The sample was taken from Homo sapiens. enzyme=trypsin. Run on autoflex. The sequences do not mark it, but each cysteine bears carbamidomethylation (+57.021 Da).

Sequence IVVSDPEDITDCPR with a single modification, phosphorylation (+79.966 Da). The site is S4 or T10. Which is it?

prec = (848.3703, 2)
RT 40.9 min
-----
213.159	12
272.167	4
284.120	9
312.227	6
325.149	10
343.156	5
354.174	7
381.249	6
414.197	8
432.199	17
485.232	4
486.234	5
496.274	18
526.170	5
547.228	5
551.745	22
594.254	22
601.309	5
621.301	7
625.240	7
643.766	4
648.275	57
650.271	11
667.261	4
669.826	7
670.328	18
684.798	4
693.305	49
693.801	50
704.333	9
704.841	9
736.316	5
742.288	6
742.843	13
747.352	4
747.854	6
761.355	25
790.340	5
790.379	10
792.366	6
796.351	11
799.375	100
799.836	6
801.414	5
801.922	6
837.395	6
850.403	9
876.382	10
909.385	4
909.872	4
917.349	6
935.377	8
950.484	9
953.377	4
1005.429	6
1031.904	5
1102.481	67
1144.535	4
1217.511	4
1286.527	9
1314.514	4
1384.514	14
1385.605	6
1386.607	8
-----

The fragment evidence, y5 at 648.275, y6 at 761.355 and y9 at 1102.481, agrees with S4 but not with T10. The site of modification is S4; the peptide is IVVS[+79.9663]DPEDITDCPR.

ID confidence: 99%
Labelled peaks:
m/z 213.159: b2
m/z 272.167: y2
m/z 312.227: b3
m/z 381.249: b4-H3PO4
m/z 432.199: y3
m/z 496.274: b5-H3PO4
m/z 547.228: y4
m/z 551.745: y9^2+
m/z 594.254: b5
m/z 643.766: y11-H3PO4^2+
m/z 648.275: y5
m/z 693.305: y12-H3PO4^2+
m/z 693.801: y12-H3PO4^2+ isotope
m/z 742.288: y12^2+
m/z 742.843: y13-H3PO4^2+
m/z 761.355: y6
m/z 799.375: precursor-H3PO4^2+
m/z 837.395: b8-H3PO4
m/z 876.382: y7
m/z 917.349: b8-H2O
m/z 935.377: b8
m/z 950.484: b9-H3PO4
m/z 1005.429: y8
m/z 1102.481: y9
m/z 1217.511: y10
m/z 1286.527: y11-H3PO4
m/z 1384.514: y11
m/z 1385.605: y12-H3PO4
m/z 1386.607: y12-H3PO4 isotope